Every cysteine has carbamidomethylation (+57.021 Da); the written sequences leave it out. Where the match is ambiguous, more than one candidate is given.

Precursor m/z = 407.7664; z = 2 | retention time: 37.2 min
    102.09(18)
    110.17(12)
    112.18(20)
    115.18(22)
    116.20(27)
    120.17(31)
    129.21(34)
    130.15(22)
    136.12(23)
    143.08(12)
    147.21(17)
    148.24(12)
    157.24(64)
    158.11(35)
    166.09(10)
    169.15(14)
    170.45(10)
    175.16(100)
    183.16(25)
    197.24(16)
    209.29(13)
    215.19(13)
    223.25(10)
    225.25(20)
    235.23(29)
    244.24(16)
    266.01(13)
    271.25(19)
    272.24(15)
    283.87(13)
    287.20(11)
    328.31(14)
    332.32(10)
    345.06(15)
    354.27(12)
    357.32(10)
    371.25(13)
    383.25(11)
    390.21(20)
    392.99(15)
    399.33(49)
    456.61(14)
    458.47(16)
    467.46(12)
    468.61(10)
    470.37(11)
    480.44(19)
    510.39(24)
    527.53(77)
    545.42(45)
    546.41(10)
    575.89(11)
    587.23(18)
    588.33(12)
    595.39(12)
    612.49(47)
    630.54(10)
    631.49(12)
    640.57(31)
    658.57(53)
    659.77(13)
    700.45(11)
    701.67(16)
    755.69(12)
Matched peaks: {"a1": 129.21, "y1-H2O": 157.24, "y1": 175.16, "y2-NH3": 271.25, "y3-NH3": 328.31, "b3": 357.32, "y4": 458.47, "b4": 470.37, "b5-NH3": 510.39, "b5": 527.53, "y5": 545.42, "y5 isotope": 546.41, "b6": 640.57, "y6": 658.57, "y6 isotope": 659.77}
Suggested sequence: RISLGIR
Estimated probability: 95%
Alternatives: n/a
PTMs: none; Monoisotopic mass: 813.5185 Da; Mass error: -0.3 ppm; Cleavages seen: 6 of 6; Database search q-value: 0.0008; Species: Deinococcus radiodurans; Measured neutral mass: 813.518 Da

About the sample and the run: The analysed material came from Deinococcus radiodurans R1 = ATCC 13939 = DSM 20539. Enzymatic digestion was performed using trypsin. Ions fragmented via HCD. Fragment tolerance: 0.5 m/z.